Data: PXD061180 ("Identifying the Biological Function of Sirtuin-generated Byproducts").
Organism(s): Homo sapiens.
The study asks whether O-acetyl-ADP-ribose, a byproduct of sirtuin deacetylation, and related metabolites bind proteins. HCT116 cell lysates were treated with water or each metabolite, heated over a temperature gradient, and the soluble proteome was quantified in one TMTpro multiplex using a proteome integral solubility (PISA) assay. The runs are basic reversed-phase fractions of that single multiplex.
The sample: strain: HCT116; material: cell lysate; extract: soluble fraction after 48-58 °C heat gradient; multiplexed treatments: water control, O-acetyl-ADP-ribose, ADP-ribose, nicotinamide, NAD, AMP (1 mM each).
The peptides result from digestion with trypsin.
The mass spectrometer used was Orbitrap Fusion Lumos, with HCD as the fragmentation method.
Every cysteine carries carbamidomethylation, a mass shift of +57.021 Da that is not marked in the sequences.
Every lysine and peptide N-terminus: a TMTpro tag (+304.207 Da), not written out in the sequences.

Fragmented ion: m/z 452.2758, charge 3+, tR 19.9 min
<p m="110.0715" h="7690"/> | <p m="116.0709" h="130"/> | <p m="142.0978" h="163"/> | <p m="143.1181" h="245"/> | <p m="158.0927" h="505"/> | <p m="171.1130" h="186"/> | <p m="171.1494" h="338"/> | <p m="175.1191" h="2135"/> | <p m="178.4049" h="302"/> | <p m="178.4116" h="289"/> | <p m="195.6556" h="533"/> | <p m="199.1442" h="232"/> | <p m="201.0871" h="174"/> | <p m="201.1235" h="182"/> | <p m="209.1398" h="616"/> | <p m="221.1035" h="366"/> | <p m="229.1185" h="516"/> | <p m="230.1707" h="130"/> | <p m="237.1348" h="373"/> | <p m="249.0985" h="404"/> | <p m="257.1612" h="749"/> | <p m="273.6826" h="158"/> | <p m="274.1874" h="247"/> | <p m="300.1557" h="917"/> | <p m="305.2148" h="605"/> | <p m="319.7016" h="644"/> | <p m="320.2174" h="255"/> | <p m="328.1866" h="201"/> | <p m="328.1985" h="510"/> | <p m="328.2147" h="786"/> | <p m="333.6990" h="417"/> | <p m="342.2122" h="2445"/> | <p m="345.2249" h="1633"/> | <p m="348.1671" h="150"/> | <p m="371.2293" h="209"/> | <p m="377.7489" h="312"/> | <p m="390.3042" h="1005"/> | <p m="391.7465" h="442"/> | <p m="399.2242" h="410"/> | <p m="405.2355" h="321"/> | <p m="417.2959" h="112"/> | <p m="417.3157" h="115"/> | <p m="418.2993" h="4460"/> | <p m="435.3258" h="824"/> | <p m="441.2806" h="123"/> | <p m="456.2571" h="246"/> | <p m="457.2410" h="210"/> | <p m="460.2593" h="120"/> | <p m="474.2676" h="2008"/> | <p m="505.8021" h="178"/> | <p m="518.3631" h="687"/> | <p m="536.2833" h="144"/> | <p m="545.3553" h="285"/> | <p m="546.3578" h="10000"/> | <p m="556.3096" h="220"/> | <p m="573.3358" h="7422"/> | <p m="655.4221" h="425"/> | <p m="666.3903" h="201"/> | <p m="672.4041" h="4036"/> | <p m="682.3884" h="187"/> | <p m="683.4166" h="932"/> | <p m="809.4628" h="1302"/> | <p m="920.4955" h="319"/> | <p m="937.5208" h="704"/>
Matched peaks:
| m/z | ion |
|---|---|
| 110.0715 | imm(H) |
| 143.1181 | int(AV-CO) |
| 158.0927 | y1-NH3 |
| 171.1130 | int(AV) |
| 171.1494 | int(VV-CO) |
| 175.1191 | y1 |
| 199.1442 | int(VV) |
| 201.0871 | int(EA) |
| 201.1235 | int(VE-CO) |
| 209.1398 | int(HV-CO) |
| 229.1185 | int(VE) |
| 237.1348 | int(HV) |
| 257.1612 | y2-NH3 |
| 274.1874 | y2 |
| 300.1557 | int(VEA) |
| 305.2148 | tag ion |
| 328.1866 | int(VVE) |
| 328.1985 | y3-NH3 |
| 333.6990 | b3-NH3(2+) |
| 342.2122 | b3(2+) |
| 345.2249 | y3 |
| 390.3042 | a1 |
| 391.7465 | b4(2+) |
| 399.2242 | int(VVEA) |
| 405.2355 | y7(2+) |
| 418.2993 | b1 |
| 441.2806 | b5(2+) |
| 456.2571 | y4-H2O |
| 457.2410 | y4-NH3 |
| 460.2593 | y8-H2O(2+) |
| 474.2676 | y4 |
| 505.8021 | b6(2+) |
| 518.3631 | a2 |
| 546.3578 | b2 |
| 556.3096 | y5-NH3 |
| 573.3358 | y5 |
| 655.4221 | a3 |
| 666.3903 | b3-NH3 |
| 672.4041 | y6 |
| 683.4166 | b3 |
| 809.4628 | y7 |
| 920.4955 | y8-NH3 |
| 937.5208 | y8 |
Possible sequences:
1. IQHVVEAVR (confidence 99%)
Molecular formula: C54[13C]7H104N16[15N]2O16
Mass error: +0.2 ppm
Bond coverage: 8 of 8
Protein: Golgin subfamily B member 1 (GOLGB1, Q14789)
Position in protein: 1632-1640
Species: Homo sapiens
Observed mass: 1353.806 Da